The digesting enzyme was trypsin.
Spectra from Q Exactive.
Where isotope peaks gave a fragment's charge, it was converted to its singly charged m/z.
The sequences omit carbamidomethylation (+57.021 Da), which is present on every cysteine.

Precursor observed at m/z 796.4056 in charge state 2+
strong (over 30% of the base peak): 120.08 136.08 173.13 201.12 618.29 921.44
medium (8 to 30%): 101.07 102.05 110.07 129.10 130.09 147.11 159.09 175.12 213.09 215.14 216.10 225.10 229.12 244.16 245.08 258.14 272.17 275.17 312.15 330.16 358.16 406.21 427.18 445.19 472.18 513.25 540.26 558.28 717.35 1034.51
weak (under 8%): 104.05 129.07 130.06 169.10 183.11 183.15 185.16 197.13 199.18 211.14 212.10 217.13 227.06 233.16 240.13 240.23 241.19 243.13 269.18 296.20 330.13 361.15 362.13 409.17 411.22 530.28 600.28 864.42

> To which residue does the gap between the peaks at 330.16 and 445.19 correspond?
The two peaks differ by 115.03; this matches aspartate (D), residue mass 115.03.

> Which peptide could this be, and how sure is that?
SLEDLIGFVPDMQK
Probability correct: 0.99
Close rivals: none

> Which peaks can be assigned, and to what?
147.11 y1
275.17 y2
406.21 y3
618.29 y5
717.35 y6
864.42 y7
921.44 y8
201.12 b2
330.16 b3
445.19 b4
558.28 b5
129.10 y1-H2O
130.09 y1-NH3
258.14 y2-NH3
600.28 y5-H2O
183.11 b2-H2O
312.15 b3-H2O
427.18 b4-H2O
540.26 b5-H2O
173.13 a2
530.28 a5
197.13 VP internal
213.09 PD internal
215.14 LE-CO internal
227.06 ED-H2O internal
229.12 DL internal
243.13 LE internal
245.08 ED internal
358.16 LED internal
472.18 PDMQ internal
101.07 immonium Q
102.05 immonium E
104.05 immonium M
120.08 immonium F